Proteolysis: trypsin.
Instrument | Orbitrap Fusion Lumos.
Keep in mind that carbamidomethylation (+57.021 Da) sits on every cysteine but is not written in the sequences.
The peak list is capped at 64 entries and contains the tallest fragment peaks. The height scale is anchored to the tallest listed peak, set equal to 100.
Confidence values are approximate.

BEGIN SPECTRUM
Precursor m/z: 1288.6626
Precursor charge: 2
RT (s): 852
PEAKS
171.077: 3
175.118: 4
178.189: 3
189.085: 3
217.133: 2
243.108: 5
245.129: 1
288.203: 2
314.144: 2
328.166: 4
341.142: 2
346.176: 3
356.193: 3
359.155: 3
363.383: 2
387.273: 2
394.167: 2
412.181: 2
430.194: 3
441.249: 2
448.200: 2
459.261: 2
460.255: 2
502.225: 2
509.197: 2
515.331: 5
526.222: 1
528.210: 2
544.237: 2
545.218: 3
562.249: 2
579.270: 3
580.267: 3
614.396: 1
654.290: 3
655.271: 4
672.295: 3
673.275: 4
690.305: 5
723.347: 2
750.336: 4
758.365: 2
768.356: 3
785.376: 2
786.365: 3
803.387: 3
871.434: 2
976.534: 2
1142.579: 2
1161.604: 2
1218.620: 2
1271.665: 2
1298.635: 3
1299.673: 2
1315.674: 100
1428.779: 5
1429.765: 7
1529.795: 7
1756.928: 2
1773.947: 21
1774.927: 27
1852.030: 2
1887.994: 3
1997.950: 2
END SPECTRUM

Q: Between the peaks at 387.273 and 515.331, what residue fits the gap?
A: The spacing of 128.058 matches glutamine (Q), whose residue mass is 128.059.

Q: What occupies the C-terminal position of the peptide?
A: R, that is, arginine.

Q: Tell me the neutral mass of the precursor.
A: That works out to 2575.311 Da: (m/z − 1.00728) × 2.

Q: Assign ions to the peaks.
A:
175.118	y1
288.203	y2
387.273	y3
515.331	y4
614.396	y5
976.534	y8
1161.604	y10
1218.620	y11
1315.674	y12
1428.779	y13
1529.795	y14
1773.947	y16
189.085	b2
448.200	b5
562.249	b6
690.305	b7
803.387	b8
1298.635	y12-NH3
1756.928	y16-NH3
1142.579	y21-NH3(2+)
171.077	b2-H2O
359.155	b4-H2O
430.194	b5-H2O
544.237	b6-H2O
545.218	b6-NH3
672.295	b7-H2O
673.275	b7-NH3
785.376	b8-H2O
786.365	b8-NH3
217.133	int PF-CO
243.108	int NQ
245.129	int PF
314.144	int ANQ
328.166	int PFT-H2O
346.176	int PFT
356.193	int NQL
459.261	int LPFT

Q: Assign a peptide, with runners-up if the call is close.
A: STSTANQLPFTLPGGQCTTVQVLR
Reliability: 0.99

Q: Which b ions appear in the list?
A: b2, b5, b6, b7 and b8.

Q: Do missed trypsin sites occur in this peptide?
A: Count: 0.